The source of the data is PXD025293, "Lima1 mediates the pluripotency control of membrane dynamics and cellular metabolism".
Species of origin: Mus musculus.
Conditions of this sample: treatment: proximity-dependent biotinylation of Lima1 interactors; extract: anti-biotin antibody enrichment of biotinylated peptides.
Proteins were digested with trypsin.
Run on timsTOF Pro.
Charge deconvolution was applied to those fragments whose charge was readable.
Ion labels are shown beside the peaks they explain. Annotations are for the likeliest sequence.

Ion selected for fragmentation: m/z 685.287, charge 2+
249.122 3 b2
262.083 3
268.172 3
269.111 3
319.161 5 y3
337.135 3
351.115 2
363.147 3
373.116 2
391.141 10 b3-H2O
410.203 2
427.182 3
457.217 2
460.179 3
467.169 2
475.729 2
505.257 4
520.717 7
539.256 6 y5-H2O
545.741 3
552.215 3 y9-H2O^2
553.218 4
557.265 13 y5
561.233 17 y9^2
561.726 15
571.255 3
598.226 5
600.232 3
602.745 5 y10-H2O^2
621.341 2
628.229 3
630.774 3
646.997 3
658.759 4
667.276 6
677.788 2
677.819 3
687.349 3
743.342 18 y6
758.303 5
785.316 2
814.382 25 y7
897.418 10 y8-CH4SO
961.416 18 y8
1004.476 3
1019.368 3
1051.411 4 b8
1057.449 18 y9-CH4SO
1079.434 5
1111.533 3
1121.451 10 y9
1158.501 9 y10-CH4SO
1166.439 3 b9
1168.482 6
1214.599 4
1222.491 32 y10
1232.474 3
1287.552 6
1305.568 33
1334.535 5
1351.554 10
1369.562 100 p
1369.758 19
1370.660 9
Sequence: FTC[Carbamidomethyl]M[Oxidation]AWTHDGK (99%)
Modified residues: carbamidomethylation on C3 and oxidation on M4
Chemical formula: C59H84N16O18S2
Bonds covered: 8 of 10
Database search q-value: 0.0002
Protein's organism: Mus musculus
Neutral mass: 1368.559 Da
Order not shown by the fragments: T7-H8, G10-K11